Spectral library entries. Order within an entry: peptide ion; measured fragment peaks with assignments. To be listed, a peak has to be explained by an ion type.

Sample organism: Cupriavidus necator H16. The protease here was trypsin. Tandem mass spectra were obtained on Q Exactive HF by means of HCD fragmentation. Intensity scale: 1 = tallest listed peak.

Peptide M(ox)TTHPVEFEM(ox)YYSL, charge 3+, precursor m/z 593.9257
(132.102,0.173) = y1|(136.076,1.000) = imm Y|(201.124,0.082) = y2-18|(219.134,0.338) = y2|(223.108,0.038) = YS-28 internal|(251.103,0.063) = YS internal|(259.075,0.037) = EM(ox)-18 internal|(277.085,0.120) = EM(ox) internal|(424.154,0.077) = FEM(ox) internal|(480.218,0.040) = b8^2
(487.197,0.050) = b4|(544.739,0.115) = b9^2|(618.257,0.069) = b10^2|(683.318,0.072) = b6|(812.361,0.129) = b7|(959.430,0.111) = b8|(1088.470,0.146) = b9|(1171.513,0.048) = b10-64|(1235.508,0.111) = b10
Certainty: 0.99